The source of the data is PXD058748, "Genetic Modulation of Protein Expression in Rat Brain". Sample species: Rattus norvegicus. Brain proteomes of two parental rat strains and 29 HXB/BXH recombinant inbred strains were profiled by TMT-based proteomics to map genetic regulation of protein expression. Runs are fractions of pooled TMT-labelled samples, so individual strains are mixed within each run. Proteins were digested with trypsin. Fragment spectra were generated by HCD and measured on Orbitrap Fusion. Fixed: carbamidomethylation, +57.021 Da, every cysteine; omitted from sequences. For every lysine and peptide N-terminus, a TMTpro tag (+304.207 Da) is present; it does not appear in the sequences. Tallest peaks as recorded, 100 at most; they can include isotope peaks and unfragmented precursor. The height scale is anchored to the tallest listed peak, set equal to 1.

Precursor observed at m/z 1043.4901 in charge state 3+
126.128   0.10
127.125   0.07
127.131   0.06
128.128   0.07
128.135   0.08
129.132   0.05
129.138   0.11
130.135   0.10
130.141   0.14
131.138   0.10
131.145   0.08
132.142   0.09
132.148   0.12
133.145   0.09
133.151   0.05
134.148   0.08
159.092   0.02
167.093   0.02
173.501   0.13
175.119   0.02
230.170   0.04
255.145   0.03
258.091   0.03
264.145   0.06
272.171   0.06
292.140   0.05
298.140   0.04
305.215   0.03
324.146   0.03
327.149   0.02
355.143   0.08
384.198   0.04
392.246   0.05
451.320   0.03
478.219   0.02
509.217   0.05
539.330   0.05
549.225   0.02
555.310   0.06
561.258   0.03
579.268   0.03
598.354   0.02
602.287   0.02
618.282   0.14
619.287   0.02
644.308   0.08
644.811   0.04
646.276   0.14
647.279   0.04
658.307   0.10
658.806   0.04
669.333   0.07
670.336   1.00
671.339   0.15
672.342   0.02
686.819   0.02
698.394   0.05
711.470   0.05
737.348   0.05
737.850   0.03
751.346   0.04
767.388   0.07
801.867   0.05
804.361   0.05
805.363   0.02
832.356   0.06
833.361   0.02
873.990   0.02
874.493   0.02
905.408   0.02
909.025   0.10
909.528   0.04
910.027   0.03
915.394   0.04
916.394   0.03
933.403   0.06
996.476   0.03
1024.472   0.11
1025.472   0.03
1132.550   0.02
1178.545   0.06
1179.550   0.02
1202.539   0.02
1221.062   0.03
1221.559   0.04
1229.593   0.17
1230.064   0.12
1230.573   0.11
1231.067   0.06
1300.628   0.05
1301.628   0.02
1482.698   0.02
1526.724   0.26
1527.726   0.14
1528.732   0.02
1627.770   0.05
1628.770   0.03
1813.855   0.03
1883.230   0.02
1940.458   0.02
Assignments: y1+ +R at 175.119, y2+ +P at 272.171, y5+ +PGL at 539.330, y11+ at 1132.550, y12+ +P at 1229.593, y13+ +A at 1300.628, y15+ +PE at 1526.724, y16+ +T at 1627.770, y17+ +W at 1813.855, y23++ at 1230.064, b1+ +S at 392.246, b2+ +Y at 555.310, b3+ +D at 670.336, b4+ +P at 767.388, b6+ +PC at 1024.472, b8+ +PG at 1178.545, b9++ +H at 658.307, b10++ +W at 751.346, b11++ +T at 801.867, y2-NH3+ at 255.145, y23-H2O++ at 1221.062, a6+ at 996.476, int. PC at 258.091, int. PGH at 292.140, int. PEA at 298.140, int. HW at 324.146, int. PPC at 355.143, int. PGHW at 478.219, int. PPCPG at 509.217, int. PCPGH at 549.225, int. PGHWT at 579.268, int. PPCPGH at 646.276, imm(W) at 159.092, tag ion at 305.215, reporter ion at 126.128, reporter ion at 127.125, reporter ion at 127.131, reporter ion at 128.128, reporter ion at 128.135, reporter ion at 129.132, reporter ion at 129.138, reporter ion at 130.135, reporter ion at 130.141, reporter ion at 131.138, reporter ion at 131.145, reporter ion at 132.142, reporter ion at 132.148, reporter ion at 133.145, reporter ion at 133.151, reporter ion at 134.148, int. PPCPGH isotope at 647.279, b9++ isotope at 658.806, b3+ isotope at 671.339, b3+ 2nd isotope at 672.342, b6+ isotope at 1025.472, b8+ isotope at 1179.550, y23-H2O++ isotope at 1221.559, y23++ isotope at 1230.573, y23++ 2nd isotope at 1231.067, y13+ isotope at 1301.628, y15+ isotope at 1527.726, y15+ 2nd isotope at 1528.732, y16+ isotope at 1628.770
Proposed sequence: SYDPPCPGHWTPEAPSSGTTCPGLPR [secure, 99%]
Mods: only the fixed ones | Share of listed intensity explained: 77% | Precursor neutral mass: 3127.448 Da | Order not shown by the fragments: P5-C6, P7-G8, P12-E13, S16-C21, P22-L24